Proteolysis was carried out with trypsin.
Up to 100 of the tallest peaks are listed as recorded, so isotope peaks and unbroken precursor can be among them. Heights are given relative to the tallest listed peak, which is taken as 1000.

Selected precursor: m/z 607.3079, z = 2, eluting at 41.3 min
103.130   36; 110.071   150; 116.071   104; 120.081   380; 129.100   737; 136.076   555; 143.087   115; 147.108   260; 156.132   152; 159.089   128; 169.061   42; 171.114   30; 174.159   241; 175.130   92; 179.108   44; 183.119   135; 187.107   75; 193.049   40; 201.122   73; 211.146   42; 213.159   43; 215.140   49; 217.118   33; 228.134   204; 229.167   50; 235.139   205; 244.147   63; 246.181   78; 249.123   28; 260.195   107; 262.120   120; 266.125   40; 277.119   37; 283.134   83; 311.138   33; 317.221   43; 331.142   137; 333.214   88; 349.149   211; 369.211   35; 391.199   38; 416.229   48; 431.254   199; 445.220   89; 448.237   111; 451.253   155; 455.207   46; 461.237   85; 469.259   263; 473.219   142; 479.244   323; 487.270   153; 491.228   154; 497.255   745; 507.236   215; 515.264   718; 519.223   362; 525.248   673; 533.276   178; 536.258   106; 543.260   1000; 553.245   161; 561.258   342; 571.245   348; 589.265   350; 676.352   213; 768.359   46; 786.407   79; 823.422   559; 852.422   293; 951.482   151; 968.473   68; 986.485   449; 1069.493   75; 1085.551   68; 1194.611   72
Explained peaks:
- 120.081: F immonium
- 136.076: Y immonium
- 228.134: b3
- 246.181: y2
- 333.214: y3
- 391.199: b4
- 448.237: y4
- 676.352: y6
- 823.422: y7
- 968.473: y8-H2O
- 986.485: y8
- 1085.551: y9
What it could be: {"GAVYFDIDSVK": "confident"}
Modified residues: none
Bonds covered: 7 of 10
Neutral mass: 1212.601 Da
Order taken from the database: G1-A2, D6-I7, V10-K11